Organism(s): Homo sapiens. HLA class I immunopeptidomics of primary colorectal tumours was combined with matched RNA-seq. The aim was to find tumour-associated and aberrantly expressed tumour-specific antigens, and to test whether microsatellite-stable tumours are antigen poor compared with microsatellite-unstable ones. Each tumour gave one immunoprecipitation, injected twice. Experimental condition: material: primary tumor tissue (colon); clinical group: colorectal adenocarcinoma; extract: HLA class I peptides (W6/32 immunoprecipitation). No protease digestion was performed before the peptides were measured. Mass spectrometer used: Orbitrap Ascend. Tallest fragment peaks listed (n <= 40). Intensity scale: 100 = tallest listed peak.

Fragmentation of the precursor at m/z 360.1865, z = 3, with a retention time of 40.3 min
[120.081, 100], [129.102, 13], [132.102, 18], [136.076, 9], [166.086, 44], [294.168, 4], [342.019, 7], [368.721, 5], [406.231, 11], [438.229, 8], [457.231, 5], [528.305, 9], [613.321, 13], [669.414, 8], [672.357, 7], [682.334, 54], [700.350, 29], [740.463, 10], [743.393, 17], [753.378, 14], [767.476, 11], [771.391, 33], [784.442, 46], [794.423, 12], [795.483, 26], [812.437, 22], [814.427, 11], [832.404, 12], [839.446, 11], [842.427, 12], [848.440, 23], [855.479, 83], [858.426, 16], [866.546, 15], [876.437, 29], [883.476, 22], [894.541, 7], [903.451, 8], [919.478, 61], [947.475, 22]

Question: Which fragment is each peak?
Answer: 166.086 y(1), 294.168 b(2), 457.231 b(3), 613.321 b(5), 700.350 b(6), 771.391 b(7), 842.427 b(8), 753.378 b(7)-H2O, 672.357 a(6), 743.393 a(7), 814.427 a(8), 120.081 imm. F, 136.076 imm. Y

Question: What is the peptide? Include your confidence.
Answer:
1. RHYVGSAAAF	99%

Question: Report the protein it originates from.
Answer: G protein pathway suppressor 2 (GPS2, Q13227), residues 162 to 171.

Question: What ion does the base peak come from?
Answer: At m/z 120.081 the ion is imm. F, which denotes the immonium ion of phenylalanine.

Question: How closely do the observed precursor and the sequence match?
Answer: Error in ppm: +1.9 (calculated m/z 360.1858).

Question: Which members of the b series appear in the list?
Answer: b2, b3, b5, b6, b7 and b8.